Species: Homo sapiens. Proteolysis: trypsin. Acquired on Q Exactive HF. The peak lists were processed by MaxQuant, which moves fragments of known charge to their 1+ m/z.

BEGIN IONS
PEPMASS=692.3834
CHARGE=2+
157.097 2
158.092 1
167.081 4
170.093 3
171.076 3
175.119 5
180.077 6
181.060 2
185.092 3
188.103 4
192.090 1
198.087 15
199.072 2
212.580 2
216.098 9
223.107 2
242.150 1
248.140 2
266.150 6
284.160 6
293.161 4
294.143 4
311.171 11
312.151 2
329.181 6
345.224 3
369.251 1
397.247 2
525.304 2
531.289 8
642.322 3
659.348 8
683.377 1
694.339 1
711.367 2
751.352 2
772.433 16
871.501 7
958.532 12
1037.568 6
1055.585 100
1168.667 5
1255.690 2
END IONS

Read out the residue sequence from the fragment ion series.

The neutral mass calculated from the precursor m/z 692.3834 and charge 2+ is 1382.752 Da.

y series (read from the C-terminus; start 19.018, water plus a proton):
y1 175.119: +156.101 = R
y3 345.224: +170.105 = tentatively A + V, or G + L/I, order unknown
y? 531.289: +186.065 = tentatively W, or A + D, or E + G, order unknown
y? 659.348: +128.059 = Q
y? 772.433: +113.085 = L/I
y? 871.501: +99.068 = V
y? 958.532: +87.031 = S
y? 1055.585: +97.053 = P
y? 1168.667: +113.082 = L/I
y? 1255.690: +87.023 = S
The last y ion falls 128.07 short of MH+, which corresponds to Q

The b ladder begins at 1.007 (a proton) and is read from the N-terminus:
b2 216.098: +215.091 = tentatively N + T, or Q + S, order unknown
b3 329.181: +113.083 = L/I

From these steps alone: QSLPSVLQ[186.065 Da][170.105 Da]R. Read L as L or I.

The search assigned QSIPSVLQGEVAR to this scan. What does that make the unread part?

GE accounts for the 186.065 gap (calc. 186.064).
VA accounts for the 170.105 gap (calc. 170.106).
Its calculated mass is 1382.752 Da, and the precursor gives 1382.752.

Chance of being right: 0.99
Explained peaks:
175.119,y1
345.224,y3
531.289,y5
659.348,y6
772.433,y7
871.501,y8
958.532,y9
1055.585,y10
1168.667,y11
1255.690,y12
216.098,b2
329.181,b3
158.092,y1-NH3
642.322,y6-NH3
1037.568,y10-H2O
198.087,b2-H2O
199.072,b2-NH3
311.171,b3-H2O
188.103,a2
683.377,precursor-H2O++
157.097,int(PS-CO)
167.081,int(PS-H2O)
185.092,int(PS)
242.150,int(LQ)
266.150,int(PSV-H2O)
284.160,int(PSV)
397.247,int(IPSV)
525.304,int(PSVLQ)